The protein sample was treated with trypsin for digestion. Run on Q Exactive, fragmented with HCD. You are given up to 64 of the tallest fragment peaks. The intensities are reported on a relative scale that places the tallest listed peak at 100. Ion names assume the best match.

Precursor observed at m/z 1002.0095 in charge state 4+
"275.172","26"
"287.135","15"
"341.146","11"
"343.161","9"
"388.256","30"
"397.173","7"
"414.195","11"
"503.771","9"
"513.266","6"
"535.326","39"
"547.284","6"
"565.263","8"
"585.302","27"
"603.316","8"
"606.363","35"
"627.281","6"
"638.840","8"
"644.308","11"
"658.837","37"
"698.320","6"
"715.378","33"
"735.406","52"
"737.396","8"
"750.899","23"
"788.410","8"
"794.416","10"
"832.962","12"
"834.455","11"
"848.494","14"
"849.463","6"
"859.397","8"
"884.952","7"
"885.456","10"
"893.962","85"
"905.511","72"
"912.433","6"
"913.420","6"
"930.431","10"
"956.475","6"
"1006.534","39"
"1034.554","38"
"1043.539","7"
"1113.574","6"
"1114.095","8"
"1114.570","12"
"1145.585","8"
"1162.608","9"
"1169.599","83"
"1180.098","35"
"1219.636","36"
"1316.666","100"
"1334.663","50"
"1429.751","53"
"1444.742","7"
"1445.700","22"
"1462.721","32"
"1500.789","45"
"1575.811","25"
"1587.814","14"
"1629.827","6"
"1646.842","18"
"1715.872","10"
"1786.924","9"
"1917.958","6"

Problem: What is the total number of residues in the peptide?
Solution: Length: 36 residues.

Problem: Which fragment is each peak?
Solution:
y2+ 275.172
y3+ 388.256
y4+ 535.326
y5+ 606.363
y6+ 735.406
y7+ 848.494
y8+ 905.511
y9+ 1034.554
y10+ 1162.608
y11+ 1219.636
y12+ 1334.663
y13+ 1462.721
y14+ 1575.811
y14++ 788.410
y15+ 1646.842
y21++ 1145.585
b5+ 565.263
b7+ 834.455
b9+ 1006.534
b9++ 503.771
b10+ 1169.599
b10++ 585.302
b11+ 1316.666
b11++ 658.837
b12+ 1429.751
b12++ 715.378
b13+ 1500.789
b13++ 750.899
b14+ 1587.814
b14++ 794.416
b15+ 1715.872
b16+ 1786.924
b16++ 893.962
b17+ 1917.958
b21++ 1180.098
y13-NH3+ 1445.700
y15-NH3+ 1629.827
b16-H2O++ 884.952
b16-NH3++ 885.456
internal ASQ 287.135
internal PQD 341.146
internal DNL 343.161

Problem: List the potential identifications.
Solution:
#1 [Gln->pyro-Glu]-QLPQDLRTAYFLASQAMVDNLALQDGQEGIEAFIQK, very high

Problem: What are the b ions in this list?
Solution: b5, b7, b9, b10, b11, b12, b13, b14, b15, b16, b17 and b21.

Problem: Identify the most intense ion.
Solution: Identity of m/z 1316.666: b11+ - the first 11 residues (QLPQDLRTAYF), charge 1+.